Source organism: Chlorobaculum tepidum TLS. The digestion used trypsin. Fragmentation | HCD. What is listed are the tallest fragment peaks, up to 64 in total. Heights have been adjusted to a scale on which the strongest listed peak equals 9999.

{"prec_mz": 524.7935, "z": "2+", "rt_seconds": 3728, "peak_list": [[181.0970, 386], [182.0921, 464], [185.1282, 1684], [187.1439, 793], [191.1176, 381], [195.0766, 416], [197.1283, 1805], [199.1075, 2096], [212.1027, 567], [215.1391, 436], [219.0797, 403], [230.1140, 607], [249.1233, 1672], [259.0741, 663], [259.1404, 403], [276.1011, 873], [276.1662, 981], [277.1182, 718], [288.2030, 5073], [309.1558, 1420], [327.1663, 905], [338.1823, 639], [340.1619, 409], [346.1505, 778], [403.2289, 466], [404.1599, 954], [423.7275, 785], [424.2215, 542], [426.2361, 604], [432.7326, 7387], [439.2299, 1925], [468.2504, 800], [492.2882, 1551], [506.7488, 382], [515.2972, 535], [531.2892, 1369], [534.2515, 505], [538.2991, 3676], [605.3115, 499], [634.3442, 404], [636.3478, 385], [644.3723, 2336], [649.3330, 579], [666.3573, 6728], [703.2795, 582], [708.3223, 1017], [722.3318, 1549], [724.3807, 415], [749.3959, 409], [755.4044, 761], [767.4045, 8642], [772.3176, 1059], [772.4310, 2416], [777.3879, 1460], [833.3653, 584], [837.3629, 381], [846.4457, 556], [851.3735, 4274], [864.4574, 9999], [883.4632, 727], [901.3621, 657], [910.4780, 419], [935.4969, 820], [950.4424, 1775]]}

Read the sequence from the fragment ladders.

Converting the precursor at m/z 524.7935 (2+) to neutral mass gives 1047.572 Da.

Reading from the C-terminal end, the y series starts at water plus a proton (19.018):
y2 338.1823: +319.1645 = possibly R + Y
y3 439.2299: +101.0476 = T
y4 538.2991: +99.0692 = V
y5 666.3573: +128.0582 = Q
y6 767.4045: +101.0472 = T
y7 864.4574: +97.0529 = P
y8 935.4969: +71.0395 = A
Last y -> MH+ (whole peptide): 113.08 = L/I

Reading, N- to C-terminus: LAPTQVT[319.1645] (unresolved stretches are given as masses). L = Leu or Ile.

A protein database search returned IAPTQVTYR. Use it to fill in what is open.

319.1645: YR, 319.164 by calculation
The whole peptide comes to 1047.571 Da, against 1047.572 measured.

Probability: 99%
Assignments:
y2 338.18
y3 439.23
y4 538.30
y5 666.36
y6 767.40
y7 864.46
y7(2+) 432.73
y8 935.50
y8(2+) 468.25
b2 185.13
y5-NH3 649.33
y6-H2O 749.40
y7-H2O 846.45
y7-H2O(2+) 423.73
y7-NH3(2+) 424.22
internal PT-H2O 181.10
internal PT 199.11
internal TQ-H2O 212.10
internal TQ 230.11
internal PTQ-H2O 309.16
internal PTQ 327.17
internal PTQV 426.24
Probably mixed in: M(+15.99)QQLQDLR, charge 2, m/z 524.27; its peaks: b2 276.10, y2 288.20, y3 403.23, b3 404.16, y4 531.29, y5 644.37, y6 772.43